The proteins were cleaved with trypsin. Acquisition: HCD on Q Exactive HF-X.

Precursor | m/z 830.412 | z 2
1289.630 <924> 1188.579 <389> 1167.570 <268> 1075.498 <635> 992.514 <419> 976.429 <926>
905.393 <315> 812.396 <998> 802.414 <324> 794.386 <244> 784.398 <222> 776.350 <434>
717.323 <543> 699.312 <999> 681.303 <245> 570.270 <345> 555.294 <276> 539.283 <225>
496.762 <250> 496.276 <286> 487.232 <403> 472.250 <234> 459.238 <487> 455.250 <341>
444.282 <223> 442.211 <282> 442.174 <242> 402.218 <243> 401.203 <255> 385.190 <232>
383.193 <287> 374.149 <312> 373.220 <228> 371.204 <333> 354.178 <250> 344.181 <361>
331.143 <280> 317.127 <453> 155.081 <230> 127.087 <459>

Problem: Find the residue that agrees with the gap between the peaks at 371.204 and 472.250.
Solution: A residue mass of 101.048, that of threonine (T), matches the observed gap of 101.046.

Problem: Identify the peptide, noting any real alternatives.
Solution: K(gg)QTLVAEGWC(cam)PTR (0.90)

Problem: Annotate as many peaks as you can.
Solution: 373.220 = y3, 776.350 = y6, 905.393 = y7, 976.429 = y8, 1075.498 = y9, 1188.579 = y10, 1289.630 = y11, 371.204 = b2, 472.250 = b3, 354.178 = b2-NH3, 555.294 = b9-H2O 2+

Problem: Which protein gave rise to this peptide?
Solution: V-type proton ATPase subunit a (A0A0F7SJZ9), residues 347 to 359.